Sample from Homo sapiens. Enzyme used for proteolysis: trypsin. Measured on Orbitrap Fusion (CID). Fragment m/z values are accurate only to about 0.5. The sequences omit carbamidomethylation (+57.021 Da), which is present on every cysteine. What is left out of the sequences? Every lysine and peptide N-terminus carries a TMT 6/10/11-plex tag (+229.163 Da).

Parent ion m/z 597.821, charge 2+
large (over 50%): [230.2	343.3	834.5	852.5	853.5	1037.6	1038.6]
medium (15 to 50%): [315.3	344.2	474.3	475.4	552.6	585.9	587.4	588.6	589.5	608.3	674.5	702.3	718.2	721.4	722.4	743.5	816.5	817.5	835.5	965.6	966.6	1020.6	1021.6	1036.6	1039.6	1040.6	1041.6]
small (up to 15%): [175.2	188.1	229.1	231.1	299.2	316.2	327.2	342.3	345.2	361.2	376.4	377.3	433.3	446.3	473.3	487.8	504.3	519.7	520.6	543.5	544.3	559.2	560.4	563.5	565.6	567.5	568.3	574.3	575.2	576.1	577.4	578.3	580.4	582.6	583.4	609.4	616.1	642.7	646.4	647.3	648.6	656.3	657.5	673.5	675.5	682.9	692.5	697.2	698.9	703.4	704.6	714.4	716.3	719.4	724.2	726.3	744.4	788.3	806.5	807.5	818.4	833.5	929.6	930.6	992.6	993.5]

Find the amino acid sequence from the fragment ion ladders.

The precursor, m/z 597.821 with charge state 2+, has neutral mass 1193.627 Da.

y series, reading in from the C-terminus, initial value water plus a proton (19.018):
y1 175.2: +156.2 = R
y2 361.2: +186.0 = W
y4 608.3: +247.1 = perhaps C(+57.02) + S (order unknown)
y5 721.4: +113.1 = L/I
y6 852.5: +131.1 = M
Last y -> MH+ (whole peptide): 342.1 = L/I with the terminal +229.16

b ions in order from the N-terminus, measured from a proton (1.007):
b1 343.3: +342.3 = L/I with the terminal +229.16
b2 474.3: +131.0 = M
b3 587.4: +113.1 = L/I
b4 674.5: +87.1 = S
b5 834.5: +160.0 = C(+57.02)
b6 1020.6: +186.1 = W
The gap from the last b ion to the whole peptide (MH+, less water) is 156.0, which corresponds to R

The matching peptide is LMLSCWR; 1193.625 Da is its calculated mass. Note that the steps do not separate L from I.

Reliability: firm
Peaks accounted for: y6+ (852.5); b5+ (834.5); y6+ 13C (853.5); b1+ (343.3); prec-H2O++ (588.6); b5+ 13C (835.5); b2+ (474.3); b3+ (587.4); b4+ (674.5); y5+ (721.4); a1+ (315.3); b5-H2O+ (816.5); b6+ (1020.6); y5+ 13C (722.4); y4+ (608.3); a5+ (806.5); b4+ 13C (675.5); y3-NH3+ (504.3); a2+ (446.3); y2+ (361.2); a6+ (992.6); y1+ (175.2); a4+ (646.4)